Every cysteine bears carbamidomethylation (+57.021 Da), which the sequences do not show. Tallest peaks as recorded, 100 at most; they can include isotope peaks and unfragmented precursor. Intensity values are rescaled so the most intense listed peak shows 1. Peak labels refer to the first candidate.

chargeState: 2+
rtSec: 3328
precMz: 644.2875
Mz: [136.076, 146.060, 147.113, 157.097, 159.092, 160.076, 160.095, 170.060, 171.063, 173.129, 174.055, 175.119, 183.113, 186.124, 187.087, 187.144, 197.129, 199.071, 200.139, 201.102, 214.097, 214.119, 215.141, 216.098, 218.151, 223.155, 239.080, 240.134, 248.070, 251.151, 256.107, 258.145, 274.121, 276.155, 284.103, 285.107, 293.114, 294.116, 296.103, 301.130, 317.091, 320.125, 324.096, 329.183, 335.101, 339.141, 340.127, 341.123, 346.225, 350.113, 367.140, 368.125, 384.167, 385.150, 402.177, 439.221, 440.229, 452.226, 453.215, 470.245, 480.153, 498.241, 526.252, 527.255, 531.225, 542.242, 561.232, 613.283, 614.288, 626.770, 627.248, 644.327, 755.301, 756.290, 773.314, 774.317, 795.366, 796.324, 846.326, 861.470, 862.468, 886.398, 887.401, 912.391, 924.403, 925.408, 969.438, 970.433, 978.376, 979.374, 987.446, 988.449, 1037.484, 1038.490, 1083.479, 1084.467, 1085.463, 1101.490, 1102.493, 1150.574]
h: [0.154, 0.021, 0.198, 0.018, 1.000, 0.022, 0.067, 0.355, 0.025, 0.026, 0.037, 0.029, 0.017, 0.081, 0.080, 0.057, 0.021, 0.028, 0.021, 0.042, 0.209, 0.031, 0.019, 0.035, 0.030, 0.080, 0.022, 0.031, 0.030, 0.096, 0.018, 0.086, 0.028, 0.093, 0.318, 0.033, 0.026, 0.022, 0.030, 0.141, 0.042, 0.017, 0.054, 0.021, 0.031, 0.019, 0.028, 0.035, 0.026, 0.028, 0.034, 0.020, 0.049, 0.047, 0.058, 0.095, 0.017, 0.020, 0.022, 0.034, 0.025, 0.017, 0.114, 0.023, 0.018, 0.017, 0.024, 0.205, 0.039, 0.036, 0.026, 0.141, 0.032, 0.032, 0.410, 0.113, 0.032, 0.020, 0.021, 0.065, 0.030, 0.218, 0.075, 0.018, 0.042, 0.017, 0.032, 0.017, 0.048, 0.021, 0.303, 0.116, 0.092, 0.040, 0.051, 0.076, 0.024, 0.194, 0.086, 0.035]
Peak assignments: y1 (147.113); y2 (276.155); y3 (439.221); y4 (526.252); y5 (613.283); y6 (773.314); y7 (886.398); y8 (987.446); y9 (1101.490); b2 (301.130); b3 (402.177); y2-H2O (258.145); y6-H2O (755.301); y6-NH3 (756.290); y8-H2O (969.438); y9-H2O (1083.479); y9-NH3 (1084.467); y9-H2O^2 (542.242); b2-NH3 (284.103); b3-H2O (384.167); b3-NH3 (385.150); b4-NH3 (498.241); int(TL-CO) (187.144); int(TL-H2O) (197.129); int(TL) (215.141); int(NT) (216.098); int(CS) (248.070); int(LC) (274.121); int(YE) (293.114); int(CSS-H2O) (317.091); int(NTL) (329.183); int(CSS) (335.101); imm(Y) (136.076); imm(W) (159.092); imm(W) isotope (160.095); b2-NH3 isotope (285.107); y3 isotope (440.229); y4 isotope (527.255); y5 isotope (614.288); y6 isotope (774.317); y7 isotope (887.401); y8-H2O isotope (970.433); y8 isotope (988.449); y9-NH3 isotope (1085.463); y9 isotope (1102.493)
Top hit: WNTLCSSYEK
ID confidence: firm, 99%
Runners-up: none close
Chemical formula: C56H82N14O19S; Calculated monoisotopic mass: 1286.5601 Da; Precursor mass error: +0.2 ppm; Explained intensity: 66%; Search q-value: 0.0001; Source protein: Proteasome 26S non-ATPase subunit 12 (692900, Q2F5W8); Location: 312-321; Taxon: Bombyx mori; Observed mass: 1286.560 Da; Stretches of unproven order: none

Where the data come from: Taxonomy: Bombyx mori. Conditions of this sample: material: whole animal; time: egg, freshly laid (white); stage: egg. Proteolysis was carried out with trypsin. MS instrument: Orbitrap Exploris 480 | fragmentation: HCD.